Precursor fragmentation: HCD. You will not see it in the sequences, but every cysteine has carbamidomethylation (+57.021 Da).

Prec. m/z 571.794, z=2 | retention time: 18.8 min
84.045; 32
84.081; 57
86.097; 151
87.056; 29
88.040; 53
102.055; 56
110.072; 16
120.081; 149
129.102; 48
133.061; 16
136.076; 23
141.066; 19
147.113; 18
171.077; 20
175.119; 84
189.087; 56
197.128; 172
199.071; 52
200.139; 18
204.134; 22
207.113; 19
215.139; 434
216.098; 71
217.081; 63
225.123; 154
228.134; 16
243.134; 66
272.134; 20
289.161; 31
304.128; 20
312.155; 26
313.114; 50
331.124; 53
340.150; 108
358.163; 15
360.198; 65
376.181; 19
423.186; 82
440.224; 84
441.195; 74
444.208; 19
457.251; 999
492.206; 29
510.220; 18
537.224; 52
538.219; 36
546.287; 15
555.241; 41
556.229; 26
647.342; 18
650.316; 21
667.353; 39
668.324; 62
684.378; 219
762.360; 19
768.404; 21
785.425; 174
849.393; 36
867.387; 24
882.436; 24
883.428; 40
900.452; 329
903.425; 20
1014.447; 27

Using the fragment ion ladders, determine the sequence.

The 2+ precursor ion, m/z 571.794, has neutral mass 1141.573 Da.

Take water plus a proton (19.018) as the start and read the y series from the C-terminus:
y1 175.119: +156.101 = R
y2 289.161: +114.042 = N
y3 360.198: +71.037 = A
y4 457.251: +97.053 = P
y6 684.378: +227.127 = possibly A + R, or L/I + N, or Q + V (order not shown)
y7 785.425: +101.047 = T
y8 900.452: +115.027 = D
From the last y ion up to MH+: 242.13 = possibly E + L/I, or K + N (order not shown)

b series, read from the N-terminus, beginning at a proton (1.007):
b2 243.134: +242.127 = possibly E + L/I, or K + N (order not shown)
b3 358.163: +115.029 = D

From these steps alone: <gap 242.127>DT<gap 227.127>PANR.

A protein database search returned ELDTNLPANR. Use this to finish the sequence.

242.127 = EL (calculated 242.127)
227.127 = NL (calculated 227.127)
Peptide mass: 1141.573 Da (calculated).

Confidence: 99%
What each peak is:
y1 175.12
y2 289.16
y3 360.20
y4 457.25
y6 684.38
y7 785.43
y8 900.45
b2 243.13
b3 358.16
y2-NH3 272.13
y4-NH3 440.22
y6-NH3 667.35
y7-NH3 768.40
y8-H2O 882.44
y8-NH3 883.43
b2-H2O 225.12
b3-H2O 340.15
b4-H2O 441.20
b5-H2O 555.24
b5-NH3 556.23
b6-H2O 668.32
a1 102.06
a2 215.14
int(DT-CO) 189.09
int(DT-H2O) 199.07
int(NL-CO) 200.14
int(TN) 216.10
int(DT) 217.08
int(NL) 228.13
int(DTN-H2O) 313.11
int(DTN) 331.12
int(LDTN) 444.21
immonium E-H2O 84.05
immonium L/I 86.10
immonium N 87.06
immonium D 88.04